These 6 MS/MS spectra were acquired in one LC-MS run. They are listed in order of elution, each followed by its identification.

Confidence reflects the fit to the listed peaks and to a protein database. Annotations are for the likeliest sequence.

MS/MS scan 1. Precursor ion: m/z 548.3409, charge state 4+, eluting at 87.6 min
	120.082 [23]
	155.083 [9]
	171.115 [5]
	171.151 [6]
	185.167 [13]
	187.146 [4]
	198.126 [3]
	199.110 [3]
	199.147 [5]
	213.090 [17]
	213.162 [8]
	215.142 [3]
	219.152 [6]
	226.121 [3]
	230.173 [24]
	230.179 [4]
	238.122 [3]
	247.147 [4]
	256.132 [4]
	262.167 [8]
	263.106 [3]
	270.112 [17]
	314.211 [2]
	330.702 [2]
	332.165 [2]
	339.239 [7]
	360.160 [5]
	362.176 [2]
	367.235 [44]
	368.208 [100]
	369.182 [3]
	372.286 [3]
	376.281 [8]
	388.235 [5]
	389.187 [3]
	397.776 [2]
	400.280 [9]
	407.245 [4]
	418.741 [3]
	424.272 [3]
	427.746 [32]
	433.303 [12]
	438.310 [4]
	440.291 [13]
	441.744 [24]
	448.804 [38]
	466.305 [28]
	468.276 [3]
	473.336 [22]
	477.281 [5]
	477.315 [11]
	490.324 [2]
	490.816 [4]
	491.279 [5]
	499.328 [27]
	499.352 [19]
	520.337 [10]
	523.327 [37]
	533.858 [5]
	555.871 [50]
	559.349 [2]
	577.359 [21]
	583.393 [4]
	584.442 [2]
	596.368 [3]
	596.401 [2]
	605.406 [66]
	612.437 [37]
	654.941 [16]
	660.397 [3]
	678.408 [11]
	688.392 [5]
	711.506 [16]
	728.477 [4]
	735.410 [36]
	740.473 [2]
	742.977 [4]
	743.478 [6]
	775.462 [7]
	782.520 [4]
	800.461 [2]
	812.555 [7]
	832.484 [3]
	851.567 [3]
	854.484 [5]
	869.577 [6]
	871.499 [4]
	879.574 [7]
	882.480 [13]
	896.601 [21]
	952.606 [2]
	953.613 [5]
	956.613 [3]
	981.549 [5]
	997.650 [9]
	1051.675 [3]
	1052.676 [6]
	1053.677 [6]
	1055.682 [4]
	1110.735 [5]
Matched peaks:
376.281 y1 +K[TMT6plex]
473.336 y2 +P
400.280 y5(2+) +GIR
896.601 y6 +P
448.804 y6(2+)
997.650 y7 +T
499.328 y7(2+)
1110.735 y8 +I
555.871 y8(2+)
605.406 y9(2+) +V
654.941 y10(2+) +V
728.477 y11(2+) +F
367.235 b1 +[TMT6plex]-H
466.305 b2 +V
523.327 b3 +G
262.167 b3(2+)
735.410 b5 +PD
368.208 b5(2+)
882.480 b6 +F
441.744 b6(2+)
981.549 b7 +V
491.279 b7(2+)
782.520 y5-NH3
879.574 y6-NH3
440.291 y6-NH3(2+)
490.324 y7-H2O(2+)
490.816 y7-NH3(2+)
596.401 y9-H2O(2+)
339.239 a1
438.310 a2
854.484 a6
155.083 int. GP
171.115 int. GI
171.151 int. VV-CO
185.167 int. VI-CO
187.146 int. IT-CO
199.110 int. TP
199.147 int. VV
213.090 int. PD
213.162 int. VI
215.142 int. IT
219.152 int. FV-CO
238.122 int. TPG-H2O
247.147 int. FV
256.132 int. TPG
263.106 int. DF
270.112 int. GPD
314.211 int. VIT
360.160 int. PDF
362.176 int. DFV
369.182 int. VGPD
424.272 int. PGIR
120.082 F immonium
230.173 intact tag
Best match: [TMT6plex]-HVGPDFVVITPGIRPK[TMT6plex]
Reliability: secure
Elemental formula: C97[13C]8H170N24[15N]2O24
From protein: Orotidine 5'-phosphate decarboxylase (pyrF, B8FT07)

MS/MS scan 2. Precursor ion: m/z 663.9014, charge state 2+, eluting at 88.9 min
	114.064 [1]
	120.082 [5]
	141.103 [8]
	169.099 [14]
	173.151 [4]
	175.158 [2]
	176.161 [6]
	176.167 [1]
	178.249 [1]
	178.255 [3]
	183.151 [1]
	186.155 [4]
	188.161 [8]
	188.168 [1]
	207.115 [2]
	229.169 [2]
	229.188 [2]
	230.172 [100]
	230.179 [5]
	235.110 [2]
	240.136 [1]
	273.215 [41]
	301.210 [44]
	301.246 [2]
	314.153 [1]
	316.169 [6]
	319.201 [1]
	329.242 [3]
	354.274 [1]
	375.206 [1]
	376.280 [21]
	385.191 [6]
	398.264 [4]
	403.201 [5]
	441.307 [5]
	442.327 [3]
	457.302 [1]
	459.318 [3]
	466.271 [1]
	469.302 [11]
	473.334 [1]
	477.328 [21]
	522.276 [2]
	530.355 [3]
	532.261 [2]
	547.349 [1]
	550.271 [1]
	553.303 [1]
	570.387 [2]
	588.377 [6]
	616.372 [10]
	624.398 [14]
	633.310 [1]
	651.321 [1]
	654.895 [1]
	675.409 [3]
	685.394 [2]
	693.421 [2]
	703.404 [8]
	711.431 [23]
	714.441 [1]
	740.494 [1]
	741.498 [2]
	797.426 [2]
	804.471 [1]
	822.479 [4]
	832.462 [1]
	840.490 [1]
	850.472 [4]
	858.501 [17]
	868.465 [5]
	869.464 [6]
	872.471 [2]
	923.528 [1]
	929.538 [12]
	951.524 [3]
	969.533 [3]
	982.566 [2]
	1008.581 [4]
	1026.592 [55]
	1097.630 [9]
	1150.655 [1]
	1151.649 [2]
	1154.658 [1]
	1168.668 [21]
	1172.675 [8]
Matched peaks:
376.280 y1 +K[TMT6plex]
477.328 y2 +T
624.398 y3 +F
711.431 y4 +S
858.501 y5 +F
929.538 y6 +A
1026.592 y7 +P
301.210 b1 +[TMT6plex]-A
398.264 b2 +P
469.302 b3 +A
616.372 b4 +F
703.404 b5 +S
850.472 b6 +F
951.524 b7 +T
459.318 y2-H2O
693.421 y4-H2O
840.490 y5-H2O
1008.581 y7-H2O
685.394 b5-H2O
832.462 b6-H2O
273.215 a1
441.307 a3
588.377 a4
675.409 a5
822.479 a6
923.528 a7
654.895 parent-H2O(2+)
141.103 int. PA-CO
169.099 int. PA
207.115 int. FS-CO
235.110 int. FS
316.169 int. PAF
403.201 int. PAFS
550.271 int. PAFSF
651.321 int. PAFSFT
120.082 F immonium
230.172 intact tag
Best match: [TMT6plex]-APAFSFTK[TMT6plex]
Reliability: secure
Elemental formula: C58[13C]8H101N11[15N]2O15
From protein: Transcriptional regulator, AraC family (Dhaf_2251, B8FSS1)

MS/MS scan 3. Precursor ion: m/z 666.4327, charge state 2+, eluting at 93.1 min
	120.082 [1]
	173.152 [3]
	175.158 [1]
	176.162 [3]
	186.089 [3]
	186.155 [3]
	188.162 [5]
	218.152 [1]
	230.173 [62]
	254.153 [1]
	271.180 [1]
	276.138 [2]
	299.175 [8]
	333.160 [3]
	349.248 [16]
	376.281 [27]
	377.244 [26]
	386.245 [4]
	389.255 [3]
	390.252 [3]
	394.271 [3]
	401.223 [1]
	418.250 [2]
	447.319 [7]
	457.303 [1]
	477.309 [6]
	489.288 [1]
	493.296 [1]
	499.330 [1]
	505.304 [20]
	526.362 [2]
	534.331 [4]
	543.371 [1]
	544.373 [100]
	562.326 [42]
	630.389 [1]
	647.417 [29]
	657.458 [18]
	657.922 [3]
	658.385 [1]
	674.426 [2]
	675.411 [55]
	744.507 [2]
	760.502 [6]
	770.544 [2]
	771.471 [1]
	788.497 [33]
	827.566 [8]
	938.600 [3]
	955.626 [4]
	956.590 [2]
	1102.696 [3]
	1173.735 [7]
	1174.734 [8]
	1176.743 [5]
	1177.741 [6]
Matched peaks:
376.281 y1 +K[TMT6plex]
447.319 y2 +A
544.373 y3 +P
657.458 y4 +I
770.544 y5 +I
827.566 y6 +G
955.626 y7 +Q
377.244 b1 +[TMT6plex]-F
505.304 b2 +Q
562.326 b3 +G
675.411 b4 +I
788.497 b5 +I
956.590 b7 +PA
526.362 y3-H2O
938.600 y7-NH3
658.385 b4-NH3
771.471 b5-NH3
349.248 a1
477.309 a2
534.331 a3
647.417 a4
760.502 a5
657.922 parent-NH3(2+)
186.089 int. QG
299.175 int. QGI
120.082 F immonium
230.173 intact tag
Best match: [TMT6plex]-FQGIIPAK[TMT6plex]
Reliability: secure
Elemental formula: C58[13C]8H108N12[15N]2O14
From protein: Beta sliding clamp (Dhaf_0002, B8FXW7)

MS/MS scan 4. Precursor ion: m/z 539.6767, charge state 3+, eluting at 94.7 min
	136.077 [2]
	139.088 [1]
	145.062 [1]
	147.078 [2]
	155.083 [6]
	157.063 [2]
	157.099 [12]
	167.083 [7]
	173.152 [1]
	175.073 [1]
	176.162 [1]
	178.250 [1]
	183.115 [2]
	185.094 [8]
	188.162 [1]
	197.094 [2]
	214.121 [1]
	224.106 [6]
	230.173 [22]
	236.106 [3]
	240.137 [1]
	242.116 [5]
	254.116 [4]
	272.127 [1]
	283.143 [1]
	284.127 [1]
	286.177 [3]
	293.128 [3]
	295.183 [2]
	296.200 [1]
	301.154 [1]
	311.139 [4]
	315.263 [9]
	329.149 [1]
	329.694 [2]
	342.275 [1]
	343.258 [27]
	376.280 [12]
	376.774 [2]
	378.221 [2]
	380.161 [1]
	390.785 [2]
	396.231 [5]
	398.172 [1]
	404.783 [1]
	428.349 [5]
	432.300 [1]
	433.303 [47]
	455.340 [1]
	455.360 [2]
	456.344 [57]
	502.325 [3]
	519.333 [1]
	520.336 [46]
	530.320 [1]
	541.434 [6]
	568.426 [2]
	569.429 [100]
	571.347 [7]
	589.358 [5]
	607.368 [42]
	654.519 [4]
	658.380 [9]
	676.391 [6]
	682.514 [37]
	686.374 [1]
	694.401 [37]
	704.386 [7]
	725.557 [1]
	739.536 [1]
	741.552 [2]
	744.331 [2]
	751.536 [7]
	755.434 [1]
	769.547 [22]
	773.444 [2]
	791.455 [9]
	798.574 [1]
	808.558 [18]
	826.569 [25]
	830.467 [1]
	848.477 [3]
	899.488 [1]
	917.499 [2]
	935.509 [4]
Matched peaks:
376.280 y1 +K[TMT6plex]
433.303 y2 +G
520.336 y3 +S
607.368 y4 +S
694.401 y5 +S
791.455 y6 +P
396.231 y6(2+)
848.477 y7 +G
935.509 y8 +S
343.258 b1 +[TMT6plex]-I
456.344 b2 +I
569.429 b3 +L
682.514 b4 +I
769.547 b5 +S
826.569 b6 +G
502.325 y3-H2O
589.358 y4-H2O
295.183 y4-H2O(2+)
676.391 y5-H2O
773.444 y6-H2O
830.467 y7-H2O
917.499 y8-H2O
751.536 b5-H2O
808.558 b6-H2O
315.263 a1
428.349 a2
541.434 a3
654.519 a4
741.552 a5
798.574 a6
145.062 int. SG
147.078 int. SS-CO
155.083 int. GP
157.063 int. SS-H2O
157.099 int. PS-CO
167.083 int. PS-H2O
175.073 int. SS
185.094 int. PS
224.106 int. SGP-H2O
242.116 int. SGP
254.116 int. PSS-H2O
272.127 int. PSS
329.149 int. SGPS
230.173 intact tag
Best match: [TMT6plex]-IILISGPSSSGK[TMT6plex]
Reliability: secure
Elemental formula: C67[13C]8H131N15[15N]2O21
From protein: Phosphoribulokinase/uridine kinase (Dhaf_3054, B8G016)

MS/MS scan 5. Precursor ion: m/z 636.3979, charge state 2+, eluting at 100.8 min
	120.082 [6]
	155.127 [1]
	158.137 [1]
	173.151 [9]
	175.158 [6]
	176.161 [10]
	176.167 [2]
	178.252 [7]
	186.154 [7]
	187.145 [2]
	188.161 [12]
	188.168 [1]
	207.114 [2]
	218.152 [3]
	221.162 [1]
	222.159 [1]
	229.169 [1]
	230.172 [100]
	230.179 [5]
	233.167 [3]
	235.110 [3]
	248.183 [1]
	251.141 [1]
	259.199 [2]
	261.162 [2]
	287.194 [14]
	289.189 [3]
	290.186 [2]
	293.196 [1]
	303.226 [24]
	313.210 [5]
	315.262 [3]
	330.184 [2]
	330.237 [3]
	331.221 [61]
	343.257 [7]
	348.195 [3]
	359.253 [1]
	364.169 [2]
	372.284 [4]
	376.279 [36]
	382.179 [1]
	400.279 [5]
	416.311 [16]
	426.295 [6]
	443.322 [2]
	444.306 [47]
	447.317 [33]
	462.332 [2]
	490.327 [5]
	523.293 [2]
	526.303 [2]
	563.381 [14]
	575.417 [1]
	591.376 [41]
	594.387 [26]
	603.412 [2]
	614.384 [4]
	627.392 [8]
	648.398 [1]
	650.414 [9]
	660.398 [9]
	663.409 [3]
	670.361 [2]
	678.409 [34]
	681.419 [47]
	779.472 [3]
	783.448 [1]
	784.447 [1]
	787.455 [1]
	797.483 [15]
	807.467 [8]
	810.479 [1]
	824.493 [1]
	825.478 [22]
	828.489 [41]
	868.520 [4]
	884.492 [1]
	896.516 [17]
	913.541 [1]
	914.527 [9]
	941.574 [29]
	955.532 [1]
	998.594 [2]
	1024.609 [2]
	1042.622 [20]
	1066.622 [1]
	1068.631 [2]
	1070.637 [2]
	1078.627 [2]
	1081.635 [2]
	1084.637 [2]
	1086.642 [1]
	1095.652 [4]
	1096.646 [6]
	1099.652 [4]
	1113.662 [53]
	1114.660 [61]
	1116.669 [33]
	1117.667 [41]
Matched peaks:
376.279 y1 +K[TMT6plex]
447.317 y2 +A
594.387 y3 +F
681.419 y4 +S
828.489 y5 +F
941.574 y6 +L
331.221 b1 +[TMT6plex]-T
444.306 b2 +L
591.376 b3 +F
678.409 b4 +S
825.478 b5 +F
896.516 b6 +A
359.253 y1-NH3
663.409 y4-H2O
810.479 y5-H2O
426.295 b2-H2O
660.398 b4-H2O
807.467 b5-H2O
303.226 a1
416.311 a2
563.381 a3
650.414 a4
797.483 a5
868.520 a6
627.392 parent-H2O(2+)
207.114 int. FS-CO
233.167 int. LF-CO
235.110 int. FS
261.162 int. LF
330.184 int. LFS-H2O
348.195 int. LFS
364.169 int. FSF-H2O
382.179 int. FSF
120.082 F immonium
230.172 intact tag
Best match: [TMT6plex]-TLFSFAK[TMT6plex]
Reliability: secure
Elemental formula: C56[13C]8H100N10[15N]2O14
From protein: GCN5-related N-acetyltransferase (Dhaf_0240, B8G0N9)

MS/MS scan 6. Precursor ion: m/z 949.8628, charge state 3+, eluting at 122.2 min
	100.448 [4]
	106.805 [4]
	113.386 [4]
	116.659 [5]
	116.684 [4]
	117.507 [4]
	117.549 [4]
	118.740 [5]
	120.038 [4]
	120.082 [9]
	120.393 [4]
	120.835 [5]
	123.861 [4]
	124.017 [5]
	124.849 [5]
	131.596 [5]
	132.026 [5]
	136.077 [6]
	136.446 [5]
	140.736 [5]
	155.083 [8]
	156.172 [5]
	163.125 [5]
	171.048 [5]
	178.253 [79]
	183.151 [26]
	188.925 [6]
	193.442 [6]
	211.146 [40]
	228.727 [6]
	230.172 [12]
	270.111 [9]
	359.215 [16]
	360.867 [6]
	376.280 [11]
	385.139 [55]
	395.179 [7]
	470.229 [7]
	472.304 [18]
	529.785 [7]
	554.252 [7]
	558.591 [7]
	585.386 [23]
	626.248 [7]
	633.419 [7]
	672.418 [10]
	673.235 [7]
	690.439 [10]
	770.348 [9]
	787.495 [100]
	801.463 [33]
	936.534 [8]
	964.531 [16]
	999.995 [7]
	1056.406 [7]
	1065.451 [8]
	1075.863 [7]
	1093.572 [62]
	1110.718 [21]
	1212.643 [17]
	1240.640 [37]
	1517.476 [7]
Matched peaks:
376.280 y1 +K[TMT6plex]
633.419 y4 +SGL
690.439 y5 +G
787.495 y6 +P
1110.718 y9 +PII
359.215 b1 +[TMT6plex]-E
472.304 b2 +L
585.386 b3 +L
672.418 b4 +S
801.463 b5 +E
964.531 b6 +Y
1093.572 b7 +E
1240.640 b8 +F
936.534 a6
1212.643 a8
155.083 int. PG
183.151 int. IP-CO
211.146 int. IP
270.111 int. PGD
385.139 int. PGDD
120.082 F immonium
136.077 Y immonium
230.172 intact tag
Best match: [TMT6plex]-ELLSEYEFPGDDIPIIPGSGLK[TMT6plex]
Reliability: secure
Elemental formula: C126[13C]8H209N25[15N]2O40
From protein: Elongation factor Tu (tuf, B8G1W4)

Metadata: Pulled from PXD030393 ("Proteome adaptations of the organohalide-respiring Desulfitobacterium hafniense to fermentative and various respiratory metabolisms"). This one is from Desulfitobacterium hafniense DCB-2. The sample: strain: DCB-2; material: cells; extract: OFF-Gel peptide fraction; fraction: 12. enzyme=trypsin. Note that the data were acquired on Orbitrap Fusion Lumos with HCD fragmentation.